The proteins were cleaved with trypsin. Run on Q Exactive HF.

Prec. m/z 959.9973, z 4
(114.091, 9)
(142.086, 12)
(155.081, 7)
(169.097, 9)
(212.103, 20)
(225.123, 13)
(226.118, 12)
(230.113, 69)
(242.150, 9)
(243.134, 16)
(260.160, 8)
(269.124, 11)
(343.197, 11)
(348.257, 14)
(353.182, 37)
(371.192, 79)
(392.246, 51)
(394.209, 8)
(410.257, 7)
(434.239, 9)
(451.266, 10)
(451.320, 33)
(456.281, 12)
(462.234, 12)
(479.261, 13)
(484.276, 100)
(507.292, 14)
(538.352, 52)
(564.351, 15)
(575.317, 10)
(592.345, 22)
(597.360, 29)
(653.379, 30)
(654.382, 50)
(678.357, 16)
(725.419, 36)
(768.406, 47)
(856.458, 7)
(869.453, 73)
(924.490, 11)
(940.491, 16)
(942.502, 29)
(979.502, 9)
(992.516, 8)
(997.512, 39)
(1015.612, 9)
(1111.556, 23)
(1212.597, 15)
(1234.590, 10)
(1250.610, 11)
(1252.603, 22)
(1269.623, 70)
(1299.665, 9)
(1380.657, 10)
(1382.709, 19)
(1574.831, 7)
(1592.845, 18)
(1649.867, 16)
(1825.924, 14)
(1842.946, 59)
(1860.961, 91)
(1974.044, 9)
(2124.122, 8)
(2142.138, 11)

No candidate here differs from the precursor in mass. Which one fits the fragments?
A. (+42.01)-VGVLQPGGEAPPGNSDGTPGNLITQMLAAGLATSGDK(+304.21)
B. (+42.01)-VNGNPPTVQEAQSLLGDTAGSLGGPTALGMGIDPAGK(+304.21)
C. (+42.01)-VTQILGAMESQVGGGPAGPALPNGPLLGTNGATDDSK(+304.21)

The answer is C. How many b and y ions match? 3 for A, 4 for B and 25 for C.

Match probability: 0.99
Marked peaks: 484.276 = b4 | 1860.961 = y16 | 371.192 = b3 | 869.453 = y5 | 1269.623 = y10 | 230.113 = int TQ | 1842.946 = y16-H2O | 538.352 = y2 | 654.382 = b6 | 768.406 = y4 | 997.512 = y7 | 353.182 = b3-H2O | 725.419 = b7 | 451.320 = y1 | 653.379 = y3 | 597.360 = b5 | 1111.556 = y8 | 592.345 = int PNGPLL | 1252.603 = y10-NH3 | 212.103 = int PN | 1382.709 = y11 | 1592.845 = y13 | 243.134 = b2 | 1649.867 = y14 | 940.491 = y6 | 1212.597 = y9 | 507.292 = int PAGPAL | 225.123 = b2-H2O | 479.261 = int PNGPL | 462.234 = y6-NH3 2+ | 142.086 = b1 | 456.281 = a4 | 226.118 = int GPA | 343.197 = a3 | 269.124 = int PNG | 2142.138 = y19 | 114.091 = a1 | 242.150 = int QI | 169.097 = int PA | 1974.044 = y17 | 979.502 = y7-H2O | 1299.665 = b12 | 2124.122 = y19-H2O | 394.209 = int PAGPA | 856.458 = b8 | 1574.831 = y13-H2O | 155.081 = int GP